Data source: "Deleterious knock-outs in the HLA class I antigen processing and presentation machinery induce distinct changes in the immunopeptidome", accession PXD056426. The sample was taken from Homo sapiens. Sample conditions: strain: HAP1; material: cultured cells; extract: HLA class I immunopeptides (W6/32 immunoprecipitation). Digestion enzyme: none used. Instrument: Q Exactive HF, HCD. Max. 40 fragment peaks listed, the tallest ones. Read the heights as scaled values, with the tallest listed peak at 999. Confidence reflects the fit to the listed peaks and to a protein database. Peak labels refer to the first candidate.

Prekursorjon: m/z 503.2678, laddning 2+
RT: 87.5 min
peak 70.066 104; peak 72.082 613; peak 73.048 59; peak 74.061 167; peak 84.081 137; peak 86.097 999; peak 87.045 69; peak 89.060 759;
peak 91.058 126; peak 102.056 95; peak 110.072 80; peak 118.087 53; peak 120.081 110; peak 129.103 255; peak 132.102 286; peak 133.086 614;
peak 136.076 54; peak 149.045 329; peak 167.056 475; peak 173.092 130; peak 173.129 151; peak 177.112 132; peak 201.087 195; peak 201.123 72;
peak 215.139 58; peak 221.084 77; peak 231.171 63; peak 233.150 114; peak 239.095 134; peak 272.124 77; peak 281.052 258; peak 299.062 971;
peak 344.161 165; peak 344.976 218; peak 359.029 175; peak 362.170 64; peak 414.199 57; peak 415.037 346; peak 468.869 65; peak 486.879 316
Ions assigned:
70.066 → immonium P
72.082 → immonium V
74.061 → immonium T
86.097 → immonium L/I
102.056 → immonium E
132.102 → y1+
136.076 → immonium Y
173.092 → a2+
201.087 → b2+
231.171 → y2+
272.124 → b3+
344.161 → int. PYT-H2O
362.170 → int. PYT
414.199 → b5+
Candidate sequences:
* AEAAAPYTVL (confidence 99%)
Mods: none
Precursor mass error: +3.2 ppm
Matched intensity: 33%
Backbone bonds with an ion: 5 of 9
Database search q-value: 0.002
Protein: Latent-transforming growth factor beta-binding protein 4 (LTBP4, Q8N2S1)
Taxon: Homo sapiens
Precursor neutral mass: 1004.521 Da
Residues whose order the peaks leave open: A1-E2, P6-T8